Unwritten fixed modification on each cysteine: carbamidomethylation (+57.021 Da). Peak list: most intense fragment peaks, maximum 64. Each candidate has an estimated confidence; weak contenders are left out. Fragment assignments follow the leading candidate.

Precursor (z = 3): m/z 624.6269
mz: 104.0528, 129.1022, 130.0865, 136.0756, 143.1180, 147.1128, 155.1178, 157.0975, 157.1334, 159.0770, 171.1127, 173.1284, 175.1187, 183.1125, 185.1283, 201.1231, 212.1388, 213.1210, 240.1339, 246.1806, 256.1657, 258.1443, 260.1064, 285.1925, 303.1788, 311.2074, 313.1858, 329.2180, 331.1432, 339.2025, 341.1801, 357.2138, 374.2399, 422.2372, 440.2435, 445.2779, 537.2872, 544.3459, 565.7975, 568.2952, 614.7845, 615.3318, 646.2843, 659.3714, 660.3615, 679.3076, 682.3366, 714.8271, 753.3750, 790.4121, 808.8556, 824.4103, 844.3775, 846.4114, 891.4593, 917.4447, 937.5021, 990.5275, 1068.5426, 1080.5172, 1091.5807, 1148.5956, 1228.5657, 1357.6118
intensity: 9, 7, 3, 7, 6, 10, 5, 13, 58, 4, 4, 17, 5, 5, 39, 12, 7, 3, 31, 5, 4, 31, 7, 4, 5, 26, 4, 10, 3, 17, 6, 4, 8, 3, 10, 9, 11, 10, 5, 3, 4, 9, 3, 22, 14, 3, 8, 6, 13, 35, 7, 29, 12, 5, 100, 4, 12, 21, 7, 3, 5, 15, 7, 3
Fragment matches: {"175.1187": "y1", "303.1788": "y2", "568.2952": "y4", "682.3366": "y5", "753.3750": "y6", "824.4103": "y7", "937.5021": "y8", "1068.5426": "y9", "1228.5657": "y10", "614.7845": "y10++", "1357.6118": "y11", "679.3076": "y11++", "714.8271": "y12++", "808.8556": "y14++", "844.3775": "y15++", "185.1283": "b2", "256.1657": "b3", "313.1858": "b4", "157.1334": "a2", "285.1925": "a4", "260.1064": "internal AGM", "331.1432": "internal AGMA", "104.0528": "Imm-M"}
Proposed sequence: ALAGMAECMIAANQHQR, more likely than not; alternatively AIAGMAECMIAANQHQR, less likely
The sequence fits with Ile and with Leu.
Measured neutral mass: 1870.859 Da
Apparently also in the isolation window: VGTVTMDVAGAVK (2+, m/z 624.34): y1 147.1128, b2 157.0975, y2 246.1806, b3 258.1443, b4 357.2138, y4 374.2399, y5 445.2779, y6 544.3459, y7 659.3714, y8 790.4121, y9 891.4593, y10 990.5275, y11 1091.5807, y12 1148.5956

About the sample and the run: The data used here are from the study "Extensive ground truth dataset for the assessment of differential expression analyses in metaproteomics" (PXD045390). The peptides come from proteins digested with trypsin. Instrument: Orbitrap Exploris 480, HCD.